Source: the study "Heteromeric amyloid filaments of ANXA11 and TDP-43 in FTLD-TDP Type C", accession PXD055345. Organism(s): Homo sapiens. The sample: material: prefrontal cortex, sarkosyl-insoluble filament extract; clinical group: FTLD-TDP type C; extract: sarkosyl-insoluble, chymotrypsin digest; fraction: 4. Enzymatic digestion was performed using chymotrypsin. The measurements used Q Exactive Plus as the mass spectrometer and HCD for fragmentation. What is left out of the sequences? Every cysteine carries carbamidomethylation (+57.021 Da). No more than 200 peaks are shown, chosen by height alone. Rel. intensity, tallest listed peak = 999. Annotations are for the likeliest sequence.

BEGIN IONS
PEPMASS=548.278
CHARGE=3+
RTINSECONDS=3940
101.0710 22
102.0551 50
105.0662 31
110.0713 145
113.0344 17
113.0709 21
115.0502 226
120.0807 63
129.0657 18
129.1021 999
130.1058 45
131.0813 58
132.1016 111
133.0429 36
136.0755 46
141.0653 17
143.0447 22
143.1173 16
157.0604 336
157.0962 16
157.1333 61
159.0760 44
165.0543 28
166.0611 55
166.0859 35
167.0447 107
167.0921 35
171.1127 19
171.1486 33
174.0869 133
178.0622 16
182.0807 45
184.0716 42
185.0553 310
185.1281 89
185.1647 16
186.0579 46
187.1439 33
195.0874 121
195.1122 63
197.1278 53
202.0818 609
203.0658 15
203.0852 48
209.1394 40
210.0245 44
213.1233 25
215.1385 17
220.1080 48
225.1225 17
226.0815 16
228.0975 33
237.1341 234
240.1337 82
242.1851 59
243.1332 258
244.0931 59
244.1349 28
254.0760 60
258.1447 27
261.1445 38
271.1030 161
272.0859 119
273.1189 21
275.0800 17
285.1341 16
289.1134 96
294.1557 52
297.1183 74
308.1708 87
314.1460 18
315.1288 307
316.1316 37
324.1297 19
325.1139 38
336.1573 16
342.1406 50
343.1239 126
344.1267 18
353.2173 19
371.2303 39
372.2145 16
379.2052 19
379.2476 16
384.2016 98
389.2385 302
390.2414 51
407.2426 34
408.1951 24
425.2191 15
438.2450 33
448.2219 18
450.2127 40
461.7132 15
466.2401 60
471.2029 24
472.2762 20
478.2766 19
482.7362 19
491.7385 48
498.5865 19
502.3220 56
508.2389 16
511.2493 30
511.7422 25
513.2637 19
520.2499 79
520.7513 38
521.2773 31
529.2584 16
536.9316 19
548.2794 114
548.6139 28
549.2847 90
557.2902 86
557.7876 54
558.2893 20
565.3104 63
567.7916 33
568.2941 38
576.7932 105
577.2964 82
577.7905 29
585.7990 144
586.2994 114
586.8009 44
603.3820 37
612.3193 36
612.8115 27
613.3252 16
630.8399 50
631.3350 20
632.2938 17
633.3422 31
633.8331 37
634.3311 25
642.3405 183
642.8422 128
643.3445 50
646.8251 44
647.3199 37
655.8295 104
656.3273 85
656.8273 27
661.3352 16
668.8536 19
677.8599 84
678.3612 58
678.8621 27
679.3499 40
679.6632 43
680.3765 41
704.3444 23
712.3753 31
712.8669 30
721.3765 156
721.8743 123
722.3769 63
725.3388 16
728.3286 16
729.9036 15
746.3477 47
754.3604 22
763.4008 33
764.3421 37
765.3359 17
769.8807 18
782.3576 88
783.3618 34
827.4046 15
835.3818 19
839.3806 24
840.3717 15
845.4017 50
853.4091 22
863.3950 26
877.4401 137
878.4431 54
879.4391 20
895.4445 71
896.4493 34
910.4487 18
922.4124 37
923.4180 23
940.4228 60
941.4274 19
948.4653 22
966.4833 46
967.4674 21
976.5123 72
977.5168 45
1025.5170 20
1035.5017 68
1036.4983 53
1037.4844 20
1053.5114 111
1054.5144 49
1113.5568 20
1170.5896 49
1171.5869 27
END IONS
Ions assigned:
immonium E 102.0551
immonium H 110.0713
internal-SA-CO 131.0813
y1 132.1016
immonium C(cam) 133.0429
internal-SA-H2O 141.0653
internal-LG-CO 143.1173
internal-AL-CO 157.1333
internal-SA 159.0760
internal-GH-CO 167.0921
internal-LG 171.1127
a2 174.0869
b2-H2O 184.0716
b2-NH3 185.0553
internal-AL 185.1281
b2-NH3 13C 186.0579
internal-TI-CO 187.1439
internal-GH 195.0874
internal-TI-H2O 197.1278
b2 202.0818
b2 13C 203.0852
internal-HV-CO 209.1394
internal-TI 215.1385
internal-HV 237.1341
internal-KE-H2O 240.1337
internal-IK 242.1851
y2-H2O 243.1332
y2-H2O 13C 244.1349
internal-KE 258.1447
y2 261.1445
b3-H2O 271.1030
b3-NH3 272.0859
internal-NSA 273.1189
internal-NC 275.0800
b3 289.1134
internal-GHV 294.1557
internal-LGH 308.1708
b4-H2O 342.1406
b4-NH3 343.1239
b4-NH3 13C 344.1267
y3-H2O 371.2303
y3-NH3 372.2145
internal-ALGH 379.2052
y3 389.2385
y3 13C 390.2414
internal-GHVN 408.1951
internal-TIKE 472.2762
y4 502.3220
prec^3 548.2794
prec^3 13C 548.6139
y9^2 557.2902
y9^2 13C 557.7876
y9^2 13C2 558.2893
y10-H2O^2 576.7932
y10-H2O^2 13C 577.2964
y10^2 585.7990
y10^2 13C 586.2994
y10^2 13C2 586.8009
y11-H2O^2 633.3422
y11-NH3^2 633.8331
y11-NH3^2 13C 634.3311
y11^2 642.3405
y11^2 13C 642.8422
y11^2 13C2 643.3445
y12-H2O^2 668.8536
y12^2 677.8599
y12^2 13C 678.3612
y12^2 13C2 678.8621
y13-H2O^2 712.3753
y13-NH3^2 712.8669
y13^2 721.3765
y13^2 13C 721.8743
y13^2 13C2 722.3769
y6 763.4008
y14-NH3^2 769.8807
b9-NH3 863.3950
y7 877.4401
y7 13C 878.4431
y7 13C2 879.4391
y8 976.5123
y8 13C 977.5168
y10 1170.5896
y10 13C 1171.5869
Plausible peptides:
#1 SNSALGHVNCTIKEL [99%]
Formula: C68H115N21O24S | Monoisotopic mass: 1641.8145 Da | Intensity explained: 52% | Cleavages seen: 12 of 14 | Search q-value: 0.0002 | Source protein: Reticulon-4 (RTN4, Q9NQC3) | Observed mass: 1641.812 Da | Order not fixed by the main ion series: S1-N2, C10-T11